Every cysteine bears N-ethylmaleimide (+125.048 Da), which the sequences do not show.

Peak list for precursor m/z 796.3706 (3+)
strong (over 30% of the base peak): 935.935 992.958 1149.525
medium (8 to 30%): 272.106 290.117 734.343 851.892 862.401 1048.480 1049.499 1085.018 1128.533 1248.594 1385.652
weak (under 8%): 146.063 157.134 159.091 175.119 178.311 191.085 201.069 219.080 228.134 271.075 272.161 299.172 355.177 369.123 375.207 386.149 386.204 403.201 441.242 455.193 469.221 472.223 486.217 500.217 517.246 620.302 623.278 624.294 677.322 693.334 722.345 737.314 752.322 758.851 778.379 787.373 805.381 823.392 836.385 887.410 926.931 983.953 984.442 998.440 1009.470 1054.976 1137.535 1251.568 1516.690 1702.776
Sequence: MSALNPAWMHVTWGAGGSTQER
Confidence: almost certain, 99%
Bonds covered: 18 of 21
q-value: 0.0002
Measured neutral mass: 2386.090 Da
Order not fixed by the main ion series: S18-E21
Labelled peaks: {"imm(W)": 159.09, "y(1)": 175.12, "a(2)": 191.09, "b(2)-H2O": 201.07, "b(2)": 219.08, "internal LN": 228.13, "b(3)-H2O": 272.11, "internal SAL": 272.16, "b(3)": 290.12, "internal ALN": 299.17, "internal PAW": 355.18, "a(4)": 375.21, "internal SALN": 386.20, "b(4)": 403.20, "internal NPAW": 469.22, "internal PAWM": 486.22, "b(5)-NH3": 500.22, "b(5)": 517.25, "y(5)": 620.30, "internal PAWMH": 623.28, "y(6)": 677.32, "y(13)^2": 693.33, "internal PAWMHV": 722.35, "y(7)": 734.34, "y(14)^2": 758.85, "y(8)-H2O": 787.37, "y(8)": 805.38, "y(15)^2": 851.89, "y(9)": 862.40, "y(16)^2": 887.41, "y(17)-H2O^2": 926.93, "y(17)^2": 935.94, "y(18)-H2O^2": 983.95, "b(9)-H2O": 984.44, "y(18)^2": 992.96, "y(10)": 1048.48, "y(19)^2": 1049.50, "y(20)^2": 1085.02, "y(21)^2": 1128.53, "y(11)": 1149.53, "y(12)": 1248.59, "y(13)": 1385.65, "y(14)": 1516.69, "y(15)": 1702.78}

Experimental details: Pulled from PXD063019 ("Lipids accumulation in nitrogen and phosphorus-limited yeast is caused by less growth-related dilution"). Organisms in this study: Yarrowia lipolytica and Rhodotorula toruloides. Digestion enzyme: trypsin. Fragmented by HCD.